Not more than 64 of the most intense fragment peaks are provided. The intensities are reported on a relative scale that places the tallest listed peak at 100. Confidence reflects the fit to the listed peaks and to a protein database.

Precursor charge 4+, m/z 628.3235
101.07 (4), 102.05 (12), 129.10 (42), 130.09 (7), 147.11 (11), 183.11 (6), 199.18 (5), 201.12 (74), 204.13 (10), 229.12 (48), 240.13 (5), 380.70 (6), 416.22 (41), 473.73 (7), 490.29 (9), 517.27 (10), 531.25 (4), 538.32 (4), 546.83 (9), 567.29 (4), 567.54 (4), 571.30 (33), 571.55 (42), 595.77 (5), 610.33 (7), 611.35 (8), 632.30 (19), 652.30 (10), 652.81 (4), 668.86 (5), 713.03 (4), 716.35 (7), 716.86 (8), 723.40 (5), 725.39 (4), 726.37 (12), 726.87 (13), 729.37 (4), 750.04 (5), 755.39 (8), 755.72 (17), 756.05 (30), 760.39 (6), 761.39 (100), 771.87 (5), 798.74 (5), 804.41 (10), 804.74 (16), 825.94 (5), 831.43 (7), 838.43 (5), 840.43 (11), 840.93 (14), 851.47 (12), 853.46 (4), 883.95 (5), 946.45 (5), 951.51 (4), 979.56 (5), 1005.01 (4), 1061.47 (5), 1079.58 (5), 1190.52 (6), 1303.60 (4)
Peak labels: 101.07 [Q immonium]; 102.05 [E immonium]; 129.10 [y1-H2O]; 130.09 [y1-NH3]; 147.11 [y1]; 201.12 [a2]; 229.12 [b2]; 380.70 [y6^2]; 416.22 [y7^2]; 473.73 [y8^2]; 517.27 [y4]; 531.25 [y9^2]; 571.30 [y19^4]; 571.55 [y19^4 13C]; 595.77 [y10^2]; 610.33 [int PLRNE]; 632.30 [y5]; 716.35 [y12^2]; 716.86 [y12^2 13C]; 725.39 [b12^2]; 760.39 [y6]; 761.39 [y19^3]; 771.87 [y13-NH3^2]; 804.41 [y20^3]; 804.74 [y20^3 13C]; 831.43 [y7]; 838.43 [b7]; 840.43 [b14^2]; 840.93 [b14^2 13C]; 946.45 [y8]; 951.51 [b8]; 1061.47 [y9]; 1079.58 [b9]; 1190.52 [y10]; 1303.60 [y11]
Proposed sequence: VEPLRNELQKLEDDAKDNQQK - high
Mods: none
Chemical formula: C105H176N32O39
Cleavages seen: 14 of 20
Species: Homo sapiens
Measured neutral mass: 2509.265 Da
Residues the ladder does not order: P3-E7, N18-Q20

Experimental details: organism=Homo sapiens. Enzyme used for proteolysis: trypsin. Which fragmentation method? HCD.